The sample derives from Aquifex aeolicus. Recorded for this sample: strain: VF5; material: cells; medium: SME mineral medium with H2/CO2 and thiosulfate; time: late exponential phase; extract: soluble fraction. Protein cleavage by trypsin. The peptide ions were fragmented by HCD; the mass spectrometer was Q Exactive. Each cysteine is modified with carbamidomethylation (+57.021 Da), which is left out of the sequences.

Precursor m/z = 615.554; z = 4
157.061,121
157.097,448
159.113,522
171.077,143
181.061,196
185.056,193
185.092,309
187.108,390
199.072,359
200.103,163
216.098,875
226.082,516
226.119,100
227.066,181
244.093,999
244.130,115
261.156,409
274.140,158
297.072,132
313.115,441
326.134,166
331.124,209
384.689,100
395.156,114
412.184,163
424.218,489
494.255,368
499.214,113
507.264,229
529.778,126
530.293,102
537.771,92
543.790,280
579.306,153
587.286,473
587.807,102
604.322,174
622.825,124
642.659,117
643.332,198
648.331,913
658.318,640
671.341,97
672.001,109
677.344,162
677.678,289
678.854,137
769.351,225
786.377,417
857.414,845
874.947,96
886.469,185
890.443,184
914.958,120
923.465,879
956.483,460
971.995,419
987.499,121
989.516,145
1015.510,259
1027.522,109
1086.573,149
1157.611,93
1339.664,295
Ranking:
* NESVSPPGSHKPNTAVAQAYYNK	0.99
Elemental formula: C107H163N31O36
Calculated monoisotopic mass: 2458.1877 Da
Intensity explained: 75%
Bonds covered: 15 of 22
Source protein: Tryptophan synthase beta chain 2 (trpB2, O67409)
Protein positions: 100-122
Organism: Aquifex aeolicus
Measured neutral mass: 2458.187 Da
Marked peaks:
157.061,121 (?)
157.097,448 (internal-SP-28)
159.113,522 (internal-SV-28)
171.077,143 (?)
181.061,196 (?)
185.056,193 (?)
185.092,309 (internal-SP)
187.108,390 (internal-SV)
199.072,359 (?)
200.103,163 (internal-AQ)
216.098,875 (a2)
226.082,516 (b2-18)
226.119,100 (?)
227.066,181 (b2-17)
244.093,999 (b2)
244.130,115 (y2-17)
261.156,409 (y2)
274.140,158 (internal-SVS)
297.072,132 (?)
313.115,441 (b3-18)
326.134,166 (?)
331.124,209 (b3)
384.689,100 (?)
395.156,114 (?)
412.184,163 (b4-18)
424.218,489 (y3)
494.255,368 (?)
499.214,113 (b5-18)
507.264,229 (internal-PGSHK)
529.778,126 (?)
530.293,102 (?)
537.771,92 (?)
543.790,280 (?)
579.306,153 (?)
587.286,473 (y4)
587.807,102 (?)
604.322,174 (internal-PPGSHK)
622.825,124 (?)
642.659,117 (?)
643.332,198 (?)
648.331,913 (y18(3+))
658.318,640 (y5)
671.341,97 (?)
672.001,109 (?)
677.344,162 (y19(3+))
677.678,289 (y19(3+) isotope)
678.854,137 (?)
769.351,225 (y6-17)
786.377,417 (y6)
857.414,845 (y7)
874.947,96 (y16(2+))
886.469,185 (?)
890.443,184 (?)
914.958,120 (y17-17(2+))
923.465,879 (y17(2+))
956.483,460 (y8)
971.995,419 (y18(2+))
987.499,121 (?)
989.516,145 (?)
1015.510,259 (y19(2+))
1027.522,109 (y9)
1086.573,149 (?)
1157.611,93 (?)
1339.664,295 (y12)